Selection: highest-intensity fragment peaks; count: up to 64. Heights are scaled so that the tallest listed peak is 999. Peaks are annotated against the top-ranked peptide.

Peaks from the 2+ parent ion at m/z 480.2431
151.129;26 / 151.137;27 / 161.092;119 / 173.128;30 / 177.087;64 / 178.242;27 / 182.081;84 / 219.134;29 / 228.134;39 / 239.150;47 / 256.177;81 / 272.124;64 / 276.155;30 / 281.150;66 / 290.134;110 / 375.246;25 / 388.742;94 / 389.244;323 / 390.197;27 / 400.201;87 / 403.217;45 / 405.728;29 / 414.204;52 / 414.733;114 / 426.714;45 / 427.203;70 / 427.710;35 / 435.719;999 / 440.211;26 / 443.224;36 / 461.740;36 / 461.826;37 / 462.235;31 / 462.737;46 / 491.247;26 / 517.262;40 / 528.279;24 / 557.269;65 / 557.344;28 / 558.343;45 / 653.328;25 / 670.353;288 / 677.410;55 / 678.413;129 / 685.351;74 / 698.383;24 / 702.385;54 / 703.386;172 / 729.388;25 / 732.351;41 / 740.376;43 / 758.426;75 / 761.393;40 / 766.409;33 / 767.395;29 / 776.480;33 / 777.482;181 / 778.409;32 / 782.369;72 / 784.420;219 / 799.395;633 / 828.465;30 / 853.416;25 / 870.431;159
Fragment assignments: [(161.09, "y2"), (228.13, "b2"), (272.12, "y3-H2O"), (290.13, "y3"), (403.22, "y4"), (443.22, "b4"), (517.26, "y5"), (557.27, "b5"), (653.33, "b6-NH3"), (670.35, "b6"), (732.35, "y7"), (782.37, "b7-NH3"), (799.40, "b7"), (870.43, "b8")]
Match: NLSQNLEAA
Assignment confidence: 99%
Alternatives: nothing close
Modifications: none; Formula: C39H66N12O16; Matched intensity: 30%; Bond coverage: 6 of 8; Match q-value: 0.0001; From protein: Eukaryotic translation initiation factor 4 gamma 1 (EIF4G1, Q04637); Observed mass: 958.472 Da
Likely co-fragmented peptide: ILDQTNVSA (2+, m/z 480.75): y2 177.09, y3 276.16, y4 390.20, y5 491.25, b6 685.35, b7 784.42

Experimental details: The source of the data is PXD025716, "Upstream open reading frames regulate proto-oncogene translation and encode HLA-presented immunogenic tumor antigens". The sample analysed here came from Homo sapiens. The sample: material: CD34-enriched hematopoietic progenitor cells from mobilized blood; clinical group: benign (no hematological malignancy); extract: HLA class I peptides (W6/32 immunoaffinity); method: nano-LC-MS/MS, Orbitrap Fusion Lumos, CID, positive. Proteolytic digestion was not part of the sample preparation. For these spectra the fragmentation method was CID.